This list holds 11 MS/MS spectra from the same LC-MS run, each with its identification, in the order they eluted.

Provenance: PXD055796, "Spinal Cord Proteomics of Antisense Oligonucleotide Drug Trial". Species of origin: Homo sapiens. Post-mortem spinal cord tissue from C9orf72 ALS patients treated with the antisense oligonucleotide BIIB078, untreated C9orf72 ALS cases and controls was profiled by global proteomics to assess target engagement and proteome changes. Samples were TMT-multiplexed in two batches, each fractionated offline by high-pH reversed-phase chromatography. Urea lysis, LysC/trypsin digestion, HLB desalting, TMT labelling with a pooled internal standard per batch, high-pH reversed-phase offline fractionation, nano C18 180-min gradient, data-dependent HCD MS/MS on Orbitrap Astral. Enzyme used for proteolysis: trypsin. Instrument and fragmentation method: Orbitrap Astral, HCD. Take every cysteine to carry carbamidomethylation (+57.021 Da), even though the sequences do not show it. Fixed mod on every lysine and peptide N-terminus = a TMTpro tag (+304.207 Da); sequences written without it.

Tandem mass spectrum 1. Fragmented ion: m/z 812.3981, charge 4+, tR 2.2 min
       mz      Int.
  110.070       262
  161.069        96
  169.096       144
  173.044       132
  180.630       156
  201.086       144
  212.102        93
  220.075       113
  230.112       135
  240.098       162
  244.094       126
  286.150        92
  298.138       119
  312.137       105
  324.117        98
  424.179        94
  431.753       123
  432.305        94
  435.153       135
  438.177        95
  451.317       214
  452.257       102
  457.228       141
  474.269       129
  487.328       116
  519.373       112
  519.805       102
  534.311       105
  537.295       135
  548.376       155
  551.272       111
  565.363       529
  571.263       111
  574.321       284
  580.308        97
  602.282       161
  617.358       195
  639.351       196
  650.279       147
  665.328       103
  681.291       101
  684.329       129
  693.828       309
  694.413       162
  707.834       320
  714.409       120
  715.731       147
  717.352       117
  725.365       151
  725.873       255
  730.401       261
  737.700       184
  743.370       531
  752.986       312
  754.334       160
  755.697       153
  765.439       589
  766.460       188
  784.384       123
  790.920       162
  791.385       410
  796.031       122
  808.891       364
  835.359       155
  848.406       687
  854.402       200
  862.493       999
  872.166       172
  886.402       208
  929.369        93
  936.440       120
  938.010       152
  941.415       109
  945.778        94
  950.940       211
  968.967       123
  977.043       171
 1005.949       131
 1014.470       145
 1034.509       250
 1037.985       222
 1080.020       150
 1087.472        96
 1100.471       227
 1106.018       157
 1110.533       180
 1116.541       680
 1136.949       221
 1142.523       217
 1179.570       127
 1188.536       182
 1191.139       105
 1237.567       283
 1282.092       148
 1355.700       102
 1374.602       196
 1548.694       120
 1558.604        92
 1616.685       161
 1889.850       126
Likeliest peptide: M[Oxidation]QVDQEEPHVEEQQQQTPAENK (very strong)
Ions assigned: immonium H 110.070, int. PAE 298.138, y5^2 431.753, y1 451.317, b1 452.257, y7-H2O^2 537.295, y2 565.363, b2 580.308, y3 694.413, b9^2 707.834, b4-CH4SO 730.401, y4 765.439, y5 862.493, b12^2 886.402, b13-H2O^2 941.415, b14-NH3^2 1005.949, b14^2 1014.470, b16^2 1142.523

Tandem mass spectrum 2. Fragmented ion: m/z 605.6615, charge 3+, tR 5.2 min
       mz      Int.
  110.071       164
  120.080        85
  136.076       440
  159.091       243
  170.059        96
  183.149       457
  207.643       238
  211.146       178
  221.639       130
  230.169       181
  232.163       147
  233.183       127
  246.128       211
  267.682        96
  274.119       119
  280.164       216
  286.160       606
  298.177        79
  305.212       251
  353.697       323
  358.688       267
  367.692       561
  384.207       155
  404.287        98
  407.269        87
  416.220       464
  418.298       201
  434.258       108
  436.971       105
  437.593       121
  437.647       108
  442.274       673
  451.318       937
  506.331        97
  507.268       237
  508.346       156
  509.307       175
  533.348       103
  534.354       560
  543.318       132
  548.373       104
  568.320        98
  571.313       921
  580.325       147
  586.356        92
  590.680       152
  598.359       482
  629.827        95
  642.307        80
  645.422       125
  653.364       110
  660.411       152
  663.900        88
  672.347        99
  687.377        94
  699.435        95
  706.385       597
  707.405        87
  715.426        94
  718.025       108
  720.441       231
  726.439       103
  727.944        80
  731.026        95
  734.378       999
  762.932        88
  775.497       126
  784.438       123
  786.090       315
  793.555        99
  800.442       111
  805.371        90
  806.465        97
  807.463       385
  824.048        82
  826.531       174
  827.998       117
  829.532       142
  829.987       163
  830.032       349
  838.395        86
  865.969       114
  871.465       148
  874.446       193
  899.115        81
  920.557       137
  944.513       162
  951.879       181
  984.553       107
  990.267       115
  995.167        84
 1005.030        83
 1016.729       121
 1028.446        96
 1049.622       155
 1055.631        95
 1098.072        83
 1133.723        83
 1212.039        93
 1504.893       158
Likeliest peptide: HEYPLSWM[Oxidation]K (very strong)
Ions assigned: immonium H 110.071, immonium Y 136.076, immonium W 159.091, b1^2 221.639, int. SW 274.119, int. PLS-H2O 280.164, b2^2 286.160, int. PLS 298.177, cleaved tag 305.212, b3-H2O^2 358.688, b3^2 367.692, y3-NH3^2 384.207, b4^2 416.220, b1 442.274, y1 451.318, b6-H2O^2 507.268, y2-CH4SO 534.354, a2 543.318, b2 571.313, y2 598.359, a3 706.385, b3 734.378, y3 784.438, y4-CH4SO 807.463, y4 871.465, y5-CH4SO 920.557, b5 944.513, y5 984.553

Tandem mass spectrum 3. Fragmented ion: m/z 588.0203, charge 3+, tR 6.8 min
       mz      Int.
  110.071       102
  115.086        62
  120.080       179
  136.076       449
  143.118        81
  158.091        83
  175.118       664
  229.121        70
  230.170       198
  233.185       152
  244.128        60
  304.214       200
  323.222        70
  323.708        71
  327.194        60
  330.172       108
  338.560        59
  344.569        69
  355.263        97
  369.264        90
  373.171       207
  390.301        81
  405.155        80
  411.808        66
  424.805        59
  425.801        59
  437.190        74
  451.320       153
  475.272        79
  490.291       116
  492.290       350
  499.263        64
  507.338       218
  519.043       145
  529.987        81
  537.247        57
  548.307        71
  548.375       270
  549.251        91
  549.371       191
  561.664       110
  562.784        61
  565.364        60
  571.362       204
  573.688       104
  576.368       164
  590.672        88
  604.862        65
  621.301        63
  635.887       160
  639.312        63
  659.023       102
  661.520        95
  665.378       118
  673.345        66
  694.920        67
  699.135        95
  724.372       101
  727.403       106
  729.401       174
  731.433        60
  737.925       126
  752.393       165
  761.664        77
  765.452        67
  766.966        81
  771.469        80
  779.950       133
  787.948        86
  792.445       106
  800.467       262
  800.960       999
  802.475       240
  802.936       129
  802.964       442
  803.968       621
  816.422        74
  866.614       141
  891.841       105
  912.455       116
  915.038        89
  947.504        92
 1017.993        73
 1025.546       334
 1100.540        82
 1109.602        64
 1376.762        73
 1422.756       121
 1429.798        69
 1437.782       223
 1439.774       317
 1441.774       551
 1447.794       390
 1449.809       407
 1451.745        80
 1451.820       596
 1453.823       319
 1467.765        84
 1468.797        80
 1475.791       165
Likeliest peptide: KLYQEFGIR (very strong)
Ions assigned: immonium F 120.080, immonium Y 136.076, y1-NH3 158.091, y1 175.118, b1^2 369.264, b2^2 425.801, y4-NH3 475.272, y4 492.290, b3^2 507.338, b4^2 571.362, b5^2 635.887, b7^2 737.925, y7 912.455, y8 1025.546

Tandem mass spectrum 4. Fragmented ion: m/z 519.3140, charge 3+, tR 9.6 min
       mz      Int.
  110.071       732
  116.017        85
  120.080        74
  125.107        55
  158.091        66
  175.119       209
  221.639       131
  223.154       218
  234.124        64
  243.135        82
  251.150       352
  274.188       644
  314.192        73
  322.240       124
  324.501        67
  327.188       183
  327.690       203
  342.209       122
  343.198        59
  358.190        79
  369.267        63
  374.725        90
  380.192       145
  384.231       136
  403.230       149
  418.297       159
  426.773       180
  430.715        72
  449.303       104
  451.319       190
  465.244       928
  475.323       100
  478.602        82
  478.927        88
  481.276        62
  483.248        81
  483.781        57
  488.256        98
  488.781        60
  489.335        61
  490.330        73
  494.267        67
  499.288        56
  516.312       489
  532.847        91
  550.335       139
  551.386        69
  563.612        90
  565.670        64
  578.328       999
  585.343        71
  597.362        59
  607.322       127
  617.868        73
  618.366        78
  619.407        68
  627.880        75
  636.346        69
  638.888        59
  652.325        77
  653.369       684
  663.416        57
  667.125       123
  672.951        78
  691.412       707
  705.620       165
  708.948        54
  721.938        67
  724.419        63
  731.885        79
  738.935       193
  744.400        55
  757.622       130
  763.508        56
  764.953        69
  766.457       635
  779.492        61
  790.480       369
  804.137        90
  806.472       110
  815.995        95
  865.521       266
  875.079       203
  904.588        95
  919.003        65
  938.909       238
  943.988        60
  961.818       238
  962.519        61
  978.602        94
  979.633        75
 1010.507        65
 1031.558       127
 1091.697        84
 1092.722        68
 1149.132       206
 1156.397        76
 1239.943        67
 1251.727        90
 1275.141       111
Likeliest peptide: CLLVLHLEVR (very strong)
Ions assigned: immonium H 110.071, y1-NH3 158.091, y1 175.119, int. LH-CO 223.154, int. LE 243.135, int. LH 251.150, y2 274.188, y5^2 327.188, y6-H2O^2 374.725, int. HLE 380.192, y3 403.230, b1 465.244, y4-NH3 499.288, y4 516.312, a2 550.335, b2 578.328, y5-NH3 636.346, y5 653.369, a3 663.416, b3 691.412, y6 766.457, b4 790.480, y7 865.521, y8 978.602, y9 1091.697

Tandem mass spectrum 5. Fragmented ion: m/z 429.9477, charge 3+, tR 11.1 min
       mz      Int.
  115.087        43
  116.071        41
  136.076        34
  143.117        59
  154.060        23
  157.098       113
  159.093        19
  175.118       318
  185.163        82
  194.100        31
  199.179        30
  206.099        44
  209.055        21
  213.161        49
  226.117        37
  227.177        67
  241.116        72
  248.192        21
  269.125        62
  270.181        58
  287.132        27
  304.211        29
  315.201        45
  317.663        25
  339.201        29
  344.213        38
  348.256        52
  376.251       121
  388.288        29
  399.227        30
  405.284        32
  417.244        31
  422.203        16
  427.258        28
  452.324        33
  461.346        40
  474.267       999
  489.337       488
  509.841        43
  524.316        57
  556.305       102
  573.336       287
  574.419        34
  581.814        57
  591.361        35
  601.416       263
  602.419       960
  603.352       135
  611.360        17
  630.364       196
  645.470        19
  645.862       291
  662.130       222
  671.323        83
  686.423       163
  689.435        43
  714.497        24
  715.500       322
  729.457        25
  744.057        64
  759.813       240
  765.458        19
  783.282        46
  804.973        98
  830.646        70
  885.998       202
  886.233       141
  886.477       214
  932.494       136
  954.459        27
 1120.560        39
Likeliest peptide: ALILVGLER (very strong)
Ions assigned: int. VG 157.098, y1 175.118, int. LV-CO 185.163, int. LI-CO 199.179, int. LV 213.161, int. LI 227.177, int. LVG 270.181, y2-NH3 287.132, a1 348.256, b1 376.251, y3-H2O 399.227, y3 417.244, a2 461.346, y4 474.267, b2 489.337, y5-NH3 556.305, y5 573.336, a3 574.419, b3 602.419, y6 686.423, b4 715.500

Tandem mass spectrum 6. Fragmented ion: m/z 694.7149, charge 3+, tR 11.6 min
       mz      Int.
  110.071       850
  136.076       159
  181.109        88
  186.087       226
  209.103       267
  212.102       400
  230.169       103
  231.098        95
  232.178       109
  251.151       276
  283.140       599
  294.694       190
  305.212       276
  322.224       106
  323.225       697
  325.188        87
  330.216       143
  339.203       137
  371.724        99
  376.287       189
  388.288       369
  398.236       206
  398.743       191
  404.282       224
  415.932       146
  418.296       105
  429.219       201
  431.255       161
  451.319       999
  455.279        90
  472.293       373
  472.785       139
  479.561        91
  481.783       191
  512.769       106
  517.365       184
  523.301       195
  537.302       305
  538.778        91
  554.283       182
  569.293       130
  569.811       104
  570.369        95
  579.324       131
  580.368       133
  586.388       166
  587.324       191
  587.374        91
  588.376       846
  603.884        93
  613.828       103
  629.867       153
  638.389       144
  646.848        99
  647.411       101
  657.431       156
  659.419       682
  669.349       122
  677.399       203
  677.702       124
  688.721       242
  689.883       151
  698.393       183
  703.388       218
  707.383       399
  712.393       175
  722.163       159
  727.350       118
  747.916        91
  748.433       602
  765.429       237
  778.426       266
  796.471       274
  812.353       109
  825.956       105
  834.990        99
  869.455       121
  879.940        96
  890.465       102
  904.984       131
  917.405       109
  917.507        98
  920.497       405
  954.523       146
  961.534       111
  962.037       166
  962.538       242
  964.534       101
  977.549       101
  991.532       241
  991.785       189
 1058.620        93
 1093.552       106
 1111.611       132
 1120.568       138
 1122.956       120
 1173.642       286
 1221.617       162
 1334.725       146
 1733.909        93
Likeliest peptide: VLCALTEANVQYAAVR (very strong)
Ions assigned: immonium Y 136.076, cleaved tag 305.212, a1 376.287, b1 404.282, b2 517.365, y5 579.324, b3 677.399, parent-H2O^3 688.721, y6 707.383, b4 748.433, y8 920.497, y9 991.532, y10 1120.568, y11 1221.617, y12 1334.725

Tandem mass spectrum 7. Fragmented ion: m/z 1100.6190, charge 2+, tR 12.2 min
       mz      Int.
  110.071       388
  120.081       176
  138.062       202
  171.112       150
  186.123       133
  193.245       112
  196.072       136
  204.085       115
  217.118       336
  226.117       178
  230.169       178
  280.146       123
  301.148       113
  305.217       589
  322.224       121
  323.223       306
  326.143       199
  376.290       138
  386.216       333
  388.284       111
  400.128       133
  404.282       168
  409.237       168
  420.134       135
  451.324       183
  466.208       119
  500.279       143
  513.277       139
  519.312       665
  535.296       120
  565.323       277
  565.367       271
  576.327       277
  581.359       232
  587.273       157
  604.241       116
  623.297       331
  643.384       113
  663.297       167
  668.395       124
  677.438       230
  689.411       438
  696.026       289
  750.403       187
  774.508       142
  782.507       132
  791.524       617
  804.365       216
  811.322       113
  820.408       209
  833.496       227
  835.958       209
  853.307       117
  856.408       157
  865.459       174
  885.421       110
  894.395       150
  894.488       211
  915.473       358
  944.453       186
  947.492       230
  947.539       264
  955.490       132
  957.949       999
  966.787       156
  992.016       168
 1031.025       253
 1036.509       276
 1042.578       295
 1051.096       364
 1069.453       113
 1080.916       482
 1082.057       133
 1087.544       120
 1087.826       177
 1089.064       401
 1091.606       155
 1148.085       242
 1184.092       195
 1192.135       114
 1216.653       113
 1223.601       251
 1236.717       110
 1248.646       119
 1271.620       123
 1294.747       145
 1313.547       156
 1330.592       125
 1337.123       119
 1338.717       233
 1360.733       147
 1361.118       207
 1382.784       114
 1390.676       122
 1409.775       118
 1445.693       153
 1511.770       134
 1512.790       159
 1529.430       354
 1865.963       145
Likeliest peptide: VDGLLTCCSVLINK (very strong)
Ions assigned: a1 376.290, b1 404.282, y1 451.324, b2 519.312, y2 565.367, b3 576.327, b4 689.411, y4-NH3 774.508, y4 791.524, parent-H2O^2 1091.606, b8 1223.601

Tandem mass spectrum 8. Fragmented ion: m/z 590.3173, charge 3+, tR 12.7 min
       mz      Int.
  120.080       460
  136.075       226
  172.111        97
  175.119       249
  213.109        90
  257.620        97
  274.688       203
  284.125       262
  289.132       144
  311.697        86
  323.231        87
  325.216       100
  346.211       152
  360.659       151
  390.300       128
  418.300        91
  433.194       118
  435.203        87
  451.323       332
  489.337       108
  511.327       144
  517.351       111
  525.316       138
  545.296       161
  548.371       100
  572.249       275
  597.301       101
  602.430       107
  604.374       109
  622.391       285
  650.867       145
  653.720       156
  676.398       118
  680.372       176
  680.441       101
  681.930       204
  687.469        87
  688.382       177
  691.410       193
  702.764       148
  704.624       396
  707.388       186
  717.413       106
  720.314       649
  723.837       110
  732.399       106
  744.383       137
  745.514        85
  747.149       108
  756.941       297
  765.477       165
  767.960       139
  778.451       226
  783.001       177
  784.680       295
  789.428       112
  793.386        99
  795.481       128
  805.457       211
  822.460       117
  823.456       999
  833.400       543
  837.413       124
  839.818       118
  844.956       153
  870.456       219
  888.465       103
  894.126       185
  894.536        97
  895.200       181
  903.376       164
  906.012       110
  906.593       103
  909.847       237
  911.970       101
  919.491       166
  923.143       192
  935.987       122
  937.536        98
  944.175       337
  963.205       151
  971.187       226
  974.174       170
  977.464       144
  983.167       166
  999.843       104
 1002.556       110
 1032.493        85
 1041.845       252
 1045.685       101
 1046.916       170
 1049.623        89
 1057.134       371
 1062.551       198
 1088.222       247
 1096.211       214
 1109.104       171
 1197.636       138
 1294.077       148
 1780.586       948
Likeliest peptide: LGFSNIIMPGEMR (very strong)
Ions assigned: immonium F 120.080, y1 175.119, int. PGE 284.125, y2-NH3 289.132, y6^2 360.659, a1 390.300, b1 418.300, y3 435.203, y5-NH3 572.249, b3-H2O 604.374, b3 622.391, b4-H2O 691.410, y6 720.314, b5-H2O 805.457, b5 823.456, y7 833.400, b7 1049.623

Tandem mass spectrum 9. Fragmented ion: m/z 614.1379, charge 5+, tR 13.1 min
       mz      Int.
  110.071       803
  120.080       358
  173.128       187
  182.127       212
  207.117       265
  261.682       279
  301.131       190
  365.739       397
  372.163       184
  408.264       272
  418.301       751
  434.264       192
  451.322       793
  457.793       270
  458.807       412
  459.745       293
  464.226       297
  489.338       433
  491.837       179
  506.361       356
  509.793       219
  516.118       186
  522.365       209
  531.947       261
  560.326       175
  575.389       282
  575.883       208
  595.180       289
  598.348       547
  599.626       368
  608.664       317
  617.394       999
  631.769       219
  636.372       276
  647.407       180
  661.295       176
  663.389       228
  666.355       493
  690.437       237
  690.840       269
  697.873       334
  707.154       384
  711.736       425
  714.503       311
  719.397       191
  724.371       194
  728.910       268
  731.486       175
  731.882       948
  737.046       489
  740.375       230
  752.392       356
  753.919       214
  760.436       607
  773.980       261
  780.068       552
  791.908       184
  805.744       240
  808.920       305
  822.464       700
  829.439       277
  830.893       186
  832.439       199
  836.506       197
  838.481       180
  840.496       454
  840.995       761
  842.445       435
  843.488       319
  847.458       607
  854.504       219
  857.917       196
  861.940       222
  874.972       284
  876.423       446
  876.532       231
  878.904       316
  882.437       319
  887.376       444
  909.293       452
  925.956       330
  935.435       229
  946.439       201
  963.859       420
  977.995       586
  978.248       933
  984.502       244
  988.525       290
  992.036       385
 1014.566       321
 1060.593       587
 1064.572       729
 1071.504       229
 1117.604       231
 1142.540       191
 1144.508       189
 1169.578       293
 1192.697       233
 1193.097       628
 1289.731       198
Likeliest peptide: LAQLQVAYHQLFQEYDNHIK (strong)
Ions assigned: immonium H 110.071, immonium F 120.080, y4^2 408.264, b1 418.301, y1 451.322, b2 489.338, b3 617.394, b10^2 728.910, y15^3 737.046, y9-H2O^2 740.375, b16-H2O^2 1117.604

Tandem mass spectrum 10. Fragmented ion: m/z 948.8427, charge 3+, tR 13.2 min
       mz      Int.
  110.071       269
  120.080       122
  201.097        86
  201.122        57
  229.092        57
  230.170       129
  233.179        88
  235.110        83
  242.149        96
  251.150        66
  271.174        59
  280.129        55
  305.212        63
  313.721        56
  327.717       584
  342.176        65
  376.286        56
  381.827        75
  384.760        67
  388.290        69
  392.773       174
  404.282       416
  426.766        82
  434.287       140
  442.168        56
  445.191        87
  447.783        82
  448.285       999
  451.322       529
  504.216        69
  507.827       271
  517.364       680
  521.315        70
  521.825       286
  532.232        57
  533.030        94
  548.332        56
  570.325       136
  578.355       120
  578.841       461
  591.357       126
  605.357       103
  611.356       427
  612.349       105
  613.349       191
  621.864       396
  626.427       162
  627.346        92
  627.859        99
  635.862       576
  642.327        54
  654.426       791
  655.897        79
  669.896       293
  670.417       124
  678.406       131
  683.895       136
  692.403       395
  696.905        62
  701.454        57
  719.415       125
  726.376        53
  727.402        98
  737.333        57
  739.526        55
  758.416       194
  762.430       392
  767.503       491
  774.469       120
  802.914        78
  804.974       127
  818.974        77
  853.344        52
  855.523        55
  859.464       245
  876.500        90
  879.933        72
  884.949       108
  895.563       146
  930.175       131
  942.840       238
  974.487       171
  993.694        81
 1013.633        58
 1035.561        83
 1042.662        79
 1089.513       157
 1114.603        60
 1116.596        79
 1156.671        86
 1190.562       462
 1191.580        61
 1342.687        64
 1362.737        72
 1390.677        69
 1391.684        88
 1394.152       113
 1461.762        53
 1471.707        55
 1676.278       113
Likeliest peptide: VIHLQFNNIASITDDTFCK (very strong)
Ions assigned: immonium H 110.071, immonium F 120.080, int. NN-CO 201.097, int. SI 201.122, int. NN 229.092, int. LQ 242.149, int. IH 251.150, cleaved tag 305.212, b3^2 327.717, int. NNI 342.176, a1 376.286, b1 404.282, y1-NH3 434.287, int. ITDD 445.191, b5^2 448.285, y1 451.322, int. QFNN 504.216, b2 517.364, b6^2 521.825, b7-NH3^2 570.325, b7^2 578.841, y2 611.356, a3 626.427, b8-NH3^2 627.346, b8^2 635.862, b3 654.426, b9-NH3^2 683.895, b9^2 692.403, b10-NH3^2 719.415, y3 758.416, b11-H2O^2 762.430, b4 767.503, b12-H2O^2 818.974, y4 859.464, b5 895.563, parent-H2O^3 942.840, y5 974.487, y6 1089.513, b7 1156.671, y7 1190.562, y9 1390.677, y9 M+1 1391.684

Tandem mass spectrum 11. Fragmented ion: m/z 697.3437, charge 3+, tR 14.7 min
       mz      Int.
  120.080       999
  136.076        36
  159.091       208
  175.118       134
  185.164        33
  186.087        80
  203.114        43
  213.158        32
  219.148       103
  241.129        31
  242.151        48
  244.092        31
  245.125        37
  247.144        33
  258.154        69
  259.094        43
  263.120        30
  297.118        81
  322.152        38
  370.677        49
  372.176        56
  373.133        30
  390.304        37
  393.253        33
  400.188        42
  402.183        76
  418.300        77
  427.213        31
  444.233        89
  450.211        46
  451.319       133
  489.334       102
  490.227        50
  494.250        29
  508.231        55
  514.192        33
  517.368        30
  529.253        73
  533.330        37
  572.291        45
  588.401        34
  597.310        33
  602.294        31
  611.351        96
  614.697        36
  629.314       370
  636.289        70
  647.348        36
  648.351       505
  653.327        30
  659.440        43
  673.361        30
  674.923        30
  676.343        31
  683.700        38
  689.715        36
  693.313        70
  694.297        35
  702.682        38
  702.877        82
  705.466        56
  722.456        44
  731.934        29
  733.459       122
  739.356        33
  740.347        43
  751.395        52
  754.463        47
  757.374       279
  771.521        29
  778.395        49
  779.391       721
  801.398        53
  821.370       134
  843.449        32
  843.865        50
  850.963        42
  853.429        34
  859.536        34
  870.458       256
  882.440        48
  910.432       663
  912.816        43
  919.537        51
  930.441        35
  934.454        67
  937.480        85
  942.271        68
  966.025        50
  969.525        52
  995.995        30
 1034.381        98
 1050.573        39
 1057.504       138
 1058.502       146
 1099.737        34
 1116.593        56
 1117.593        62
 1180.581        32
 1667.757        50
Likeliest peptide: IDDMMFVLQGQWM[Oxidation]R (very strong)
Ions assigned: immonium F 120.080, immonium W 159.091, y1 175.118, int. VL-CO 185.164, int. QG 186.087, int. VL 213.158, int. FV-CO 219.148, int. LQ 242.151, int. FV 247.144, y2-CH4SO 258.154, y2 322.152, a1 390.304, b1 418.300, y3-CH4SO 444.233, y3 508.231, b2 533.330, y4-CH4SO 572.291, y5-CH4SO 629.314, y4 636.289, b3 648.351, y5 693.313, a4 751.395, y6-CH4SO 757.374, b4 779.391, y6 821.370, y7-CH4SO 870.458, a5 882.440, b5 910.432, y7 934.454, y8-CH4SO 969.525, b6 1057.504, b6 M+1 1058.502, y9-CH4SO 1116.593, y9-CH4SO M+1 1117.593, y9 1180.581